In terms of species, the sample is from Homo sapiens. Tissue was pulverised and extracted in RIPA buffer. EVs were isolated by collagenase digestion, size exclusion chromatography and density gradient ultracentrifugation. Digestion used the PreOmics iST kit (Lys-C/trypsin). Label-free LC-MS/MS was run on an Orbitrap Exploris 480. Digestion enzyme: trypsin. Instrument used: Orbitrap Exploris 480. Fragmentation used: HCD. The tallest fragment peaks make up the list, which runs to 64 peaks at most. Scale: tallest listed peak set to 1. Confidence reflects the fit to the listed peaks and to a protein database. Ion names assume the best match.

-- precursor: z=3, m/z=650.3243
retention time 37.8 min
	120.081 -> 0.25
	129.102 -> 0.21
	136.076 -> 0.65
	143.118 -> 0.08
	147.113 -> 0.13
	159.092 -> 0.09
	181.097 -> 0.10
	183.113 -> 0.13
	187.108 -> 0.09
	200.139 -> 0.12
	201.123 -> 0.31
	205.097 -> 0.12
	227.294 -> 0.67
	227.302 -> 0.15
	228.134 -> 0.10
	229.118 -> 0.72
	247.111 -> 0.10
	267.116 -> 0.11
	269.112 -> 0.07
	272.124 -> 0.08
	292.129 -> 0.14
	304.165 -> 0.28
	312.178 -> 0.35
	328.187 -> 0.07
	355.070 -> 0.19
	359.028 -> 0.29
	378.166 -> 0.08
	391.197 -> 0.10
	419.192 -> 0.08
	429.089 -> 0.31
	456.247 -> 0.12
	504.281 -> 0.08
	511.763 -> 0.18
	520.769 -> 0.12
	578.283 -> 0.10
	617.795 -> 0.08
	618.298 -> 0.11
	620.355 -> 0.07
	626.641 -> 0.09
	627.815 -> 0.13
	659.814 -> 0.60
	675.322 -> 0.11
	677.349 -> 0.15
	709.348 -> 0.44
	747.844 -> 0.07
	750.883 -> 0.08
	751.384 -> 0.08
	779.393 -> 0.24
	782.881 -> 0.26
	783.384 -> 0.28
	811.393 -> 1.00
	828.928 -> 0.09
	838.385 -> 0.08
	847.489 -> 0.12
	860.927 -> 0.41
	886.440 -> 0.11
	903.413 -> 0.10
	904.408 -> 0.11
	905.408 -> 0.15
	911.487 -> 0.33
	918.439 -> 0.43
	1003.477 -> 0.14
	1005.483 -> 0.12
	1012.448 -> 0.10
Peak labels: {"811.393": "y14^2", "229.118": "b2", "136.076": "immonium Y", "659.814": "y11^2", "709.348": "y12^2", "918.439": "y16^2", "860.927": "y15^2", "911.487": "y8", "201.123": "a2", "783.384": "y13^2+i", "304.165": "internal-VGF", "782.881": "y13^2", "120.081": "immonium F", "779.393": "y14-CH4SO^2", "129.102": "y1-H2O", "511.763": "y9-H2O^2", "677.349": "y12-CH4SO^2", "627.815": "y11-CH4SO^2", "147.113": "y1", "847.489": "y8-CH4SO", "520.769": "y9^2", "456.247": "y8^2", "205.097": "internal-GF", "886.440": "y16-CH4SO^2", "247.111": "internal-VM(ox)", "578.283": "y10^2", "828.928": "y15-CH4SO^2", "272.124": "internal-DVG", "751.384": "y13-CH4SO^2+i", "419.192": "internal-DVGF", "750.883": "y13-CH4SO^2", "378.166": "internal-VYD", "328.187": "b3", "620.355": "y5"}
Sequence: IDVGFVYDEPGHAVM(ox)RK, probability 99%
Chemical formula: C87H133N23O26S
Calculated mass: 1947.9513 Da
Cleavages seen: 11 of 16
Protein match: Myoferlin (MYOF, Q9NZM1)
Location: 282-298
Species: Homo sapiens